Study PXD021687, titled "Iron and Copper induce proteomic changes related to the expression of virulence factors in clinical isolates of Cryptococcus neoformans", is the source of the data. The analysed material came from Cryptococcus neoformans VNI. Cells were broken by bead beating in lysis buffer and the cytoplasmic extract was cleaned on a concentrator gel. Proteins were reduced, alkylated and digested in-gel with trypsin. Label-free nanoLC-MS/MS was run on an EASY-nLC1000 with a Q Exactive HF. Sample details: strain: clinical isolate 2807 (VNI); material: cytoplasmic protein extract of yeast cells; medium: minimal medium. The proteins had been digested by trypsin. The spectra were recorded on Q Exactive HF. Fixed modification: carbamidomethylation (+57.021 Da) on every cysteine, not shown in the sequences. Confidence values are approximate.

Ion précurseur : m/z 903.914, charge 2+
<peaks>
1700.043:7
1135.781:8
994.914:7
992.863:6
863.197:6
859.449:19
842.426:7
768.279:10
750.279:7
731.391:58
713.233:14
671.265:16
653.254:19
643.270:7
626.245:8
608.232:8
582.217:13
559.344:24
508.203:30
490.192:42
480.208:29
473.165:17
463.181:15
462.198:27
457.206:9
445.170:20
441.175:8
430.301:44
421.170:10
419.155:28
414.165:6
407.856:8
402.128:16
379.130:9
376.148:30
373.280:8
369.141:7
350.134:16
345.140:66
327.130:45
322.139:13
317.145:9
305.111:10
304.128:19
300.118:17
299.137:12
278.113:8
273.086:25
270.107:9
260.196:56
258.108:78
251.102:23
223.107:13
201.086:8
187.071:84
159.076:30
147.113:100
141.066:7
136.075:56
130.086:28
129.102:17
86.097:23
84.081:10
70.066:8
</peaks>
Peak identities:
147.113  y1 +K
260.196  y2 +I
373.280  y3 +L
430.301  y4 +G
559.344  y5 +E
731.391  y7 +GD
859.449  y8 +Q
187.071  b2 +GE
258.108  b3 +A
345.140  b4 +S
508.203  b5 +Y
671.265  b6 +Y
129.102  y1-H2O
130.086  y1-NH3
842.426  y8-NH3
327.130  b4-H2O
490.192  b5-H2O
653.254  b6-H2O
768.279  b7-NH3
159.076  a2
317.145  a4
480.208  a5
643.270  a6
201.086  int EA
223.107  int SY-CO
251.102  int SY
278.113  int YN
304.128  int ASY-H2O
322.139  int ASY
414.165  int SYY
441.175  int YYN
84.081  imm. K-NH3
86.097  imm. L/I
136.075  imm. Y
Rank 1: GEASYYNYQGDEGLIK (high)
PTMs: none | Theoretical neutral mass: 1805.8108 Da | Explained intensity: 73% | Source protein: DUF427 domain-containing protein (CNAG_00711, J9VHI2) | Residues: 57-72 | Protein's organism: Cryptococcus neoformans | Order not shown by the fragments: G1-E2, N7-Y8, G10-D11